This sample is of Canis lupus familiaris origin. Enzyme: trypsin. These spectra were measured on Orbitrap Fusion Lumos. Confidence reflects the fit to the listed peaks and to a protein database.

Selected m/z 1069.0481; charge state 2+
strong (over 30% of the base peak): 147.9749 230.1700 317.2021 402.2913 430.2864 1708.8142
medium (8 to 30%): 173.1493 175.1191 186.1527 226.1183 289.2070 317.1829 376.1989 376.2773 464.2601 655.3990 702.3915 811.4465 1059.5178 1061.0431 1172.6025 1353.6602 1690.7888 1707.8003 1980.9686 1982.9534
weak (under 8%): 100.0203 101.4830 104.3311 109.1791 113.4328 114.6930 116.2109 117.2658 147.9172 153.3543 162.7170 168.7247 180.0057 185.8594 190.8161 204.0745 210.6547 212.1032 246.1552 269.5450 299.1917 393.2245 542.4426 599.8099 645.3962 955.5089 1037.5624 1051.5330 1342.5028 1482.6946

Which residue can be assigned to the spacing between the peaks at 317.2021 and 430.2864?
Between the peaks lies a gap of 113.0843, matching leucine or isoleucine (L/I), for which the residue mass is 113.0841.

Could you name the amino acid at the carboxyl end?
R, arginine.

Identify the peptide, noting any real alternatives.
{"(tmt)-SLPQEGNNQESFIAFAR": "99%"}

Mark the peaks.
317.2021	b1
230.1700	whole tag
430.2864	b2
402.2913	a2
289.2070	a1
811.4465	y7
1353.6602	y12
1707.8003	y15
226.1183	int PQ
464.2601	y4
1690.7888	y15-NH3
655.3990	b4
175.1191	y1
376.1989	y3-NH3
1482.6946	y13
955.5089	b7
1051.5330	b8-H2O
246.1552	y2
393.2245	y3

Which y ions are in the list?
y1, y2, y3, y4, y7, y12, y13 and y15.

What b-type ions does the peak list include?
b1, b2, b4 and b7.

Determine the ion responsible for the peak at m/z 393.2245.
Assignment for m/z 393.2245: y3, i.e. the last 3 residues (FAR), charge 1+.